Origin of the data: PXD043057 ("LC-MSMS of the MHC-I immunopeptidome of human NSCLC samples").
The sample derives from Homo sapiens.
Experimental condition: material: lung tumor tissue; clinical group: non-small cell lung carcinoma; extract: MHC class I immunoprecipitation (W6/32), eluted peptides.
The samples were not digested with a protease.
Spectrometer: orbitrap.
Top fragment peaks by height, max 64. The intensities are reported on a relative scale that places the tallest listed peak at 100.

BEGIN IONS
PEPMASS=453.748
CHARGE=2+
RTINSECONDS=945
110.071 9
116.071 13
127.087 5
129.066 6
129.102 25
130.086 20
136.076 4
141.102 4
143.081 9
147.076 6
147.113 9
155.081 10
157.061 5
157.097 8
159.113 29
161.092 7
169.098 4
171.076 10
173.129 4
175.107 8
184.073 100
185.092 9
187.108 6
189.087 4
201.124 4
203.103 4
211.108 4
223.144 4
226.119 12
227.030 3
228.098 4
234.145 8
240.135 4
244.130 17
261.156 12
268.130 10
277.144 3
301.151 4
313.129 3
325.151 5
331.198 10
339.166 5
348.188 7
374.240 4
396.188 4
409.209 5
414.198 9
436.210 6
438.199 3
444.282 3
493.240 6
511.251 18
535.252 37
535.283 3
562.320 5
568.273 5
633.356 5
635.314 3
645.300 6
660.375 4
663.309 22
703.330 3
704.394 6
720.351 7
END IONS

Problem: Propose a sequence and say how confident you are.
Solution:
* TTAATLSNK (99%)

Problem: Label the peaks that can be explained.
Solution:
| m/z | ion |
|---|---|
| 129.102 | y(1)-H2O |
| 130.086 | y(1)-NH3 |
| 147.113 | y(1) |
| 175.107 | a(2) |
| 185.092 | b(2)-H2O |
| 203.103 | b(2) |
| 244.130 | y(2)-NH3 |
| 261.156 | y(2) |
| 348.188 | y(3) |
| 562.320 | y(5) |
| 633.356 | y(6) |
| 704.394 | y(7) |

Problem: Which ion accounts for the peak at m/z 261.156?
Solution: m/z 261.156 is due to y(2), that is, the last 2 residues (NK), charge 1+.

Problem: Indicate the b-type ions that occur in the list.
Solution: b2.

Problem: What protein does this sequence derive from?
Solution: Protein MON2 homolog (MON2, Q7Z3U7), residues 625 to 633.